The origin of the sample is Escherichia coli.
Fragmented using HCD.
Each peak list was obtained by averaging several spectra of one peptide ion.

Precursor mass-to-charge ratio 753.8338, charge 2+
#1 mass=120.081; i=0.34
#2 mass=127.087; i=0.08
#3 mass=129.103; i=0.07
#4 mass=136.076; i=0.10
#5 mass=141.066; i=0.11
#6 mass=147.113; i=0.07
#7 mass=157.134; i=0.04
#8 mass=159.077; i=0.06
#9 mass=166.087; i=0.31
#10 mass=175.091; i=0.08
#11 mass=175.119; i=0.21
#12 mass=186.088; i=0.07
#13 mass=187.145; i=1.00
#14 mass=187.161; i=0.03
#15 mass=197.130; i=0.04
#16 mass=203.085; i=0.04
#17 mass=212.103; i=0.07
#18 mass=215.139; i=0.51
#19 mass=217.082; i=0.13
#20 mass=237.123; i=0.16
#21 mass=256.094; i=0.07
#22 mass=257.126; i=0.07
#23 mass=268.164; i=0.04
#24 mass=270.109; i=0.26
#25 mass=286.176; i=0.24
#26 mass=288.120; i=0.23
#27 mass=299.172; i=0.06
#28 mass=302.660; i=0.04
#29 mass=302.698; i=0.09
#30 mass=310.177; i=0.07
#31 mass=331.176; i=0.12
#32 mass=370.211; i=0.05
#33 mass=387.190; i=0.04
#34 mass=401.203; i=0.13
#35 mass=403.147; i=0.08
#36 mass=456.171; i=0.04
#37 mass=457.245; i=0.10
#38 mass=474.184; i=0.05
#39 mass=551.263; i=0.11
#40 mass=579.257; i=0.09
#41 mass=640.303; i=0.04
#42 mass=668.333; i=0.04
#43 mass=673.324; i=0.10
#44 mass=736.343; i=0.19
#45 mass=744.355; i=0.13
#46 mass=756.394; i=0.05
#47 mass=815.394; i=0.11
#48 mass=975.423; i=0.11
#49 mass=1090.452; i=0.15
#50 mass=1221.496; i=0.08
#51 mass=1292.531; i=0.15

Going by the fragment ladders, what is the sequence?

Taking the precursor at m/z 753.8338 with its charge of 2+, we get a neutral mass of 1505.653 Da.

Take water plus a proton (19.018) as the start and read the y series from the C-terminus:
y1 147.113: +128.095 = K
y2 310.177: +163.064 = Y
y3 457.245: +147.068 = F
y5 673.324: +216.079 = a gap that could be C + L/I, or D + T, or E + S
y6 744.355: +71.031 = A
y7 815.394: +71.039 = A
y? 975.423: +160.029 = a gap that could be C + G
y? 1090.452: +115.029 = D
y? 1221.496: +131.044 = M
y? 1292.531: +71.035 = A
Step from the last y ion to MH+: 214.13 = a gap that could be L/I + T

b-ion series, N-terminus onward, starting at 1.007 (a proton):
b2 215.139: +214.132 = a gap that could be L/I + T
b3 286.176: +71.037 = A

Result: [gap 214.132]AMD[gap 160.029]AA[gap 216.079]FYK, incomplete where a mass is shown.

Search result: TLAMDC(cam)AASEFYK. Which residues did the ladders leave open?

TL weighs 214.132, for the gap of 214.132.
C(cam) weighs 160.031, for the gap of 160.029.
SE weighs 216.075, for the gap of 216.079.
Whole peptide: calculated 1505.653 Da, measured 1505.653.

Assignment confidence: near certain, 99%
Explained peaks:
187.15  a2
215.14  b2
120.08  imm(F)
270.11  int. ASE-H2O
286.18  b3
288.12  int. ASE
1292.53  y11
1090.45  y9
744.36  y6
217.08  int. SE
141.07  int. AS-H2O
975.42  y8
815.39  y7
673.32  y5
457.25  y3
136.08  imm(Y)
175.09  int. AM-CO
1221.50  y10
129.10  y1-H2O
310.18  y2
147.11  y1
159.08  int. AS
197.13  b2-H2O
203.09  int. AM
268.16  b3-H2O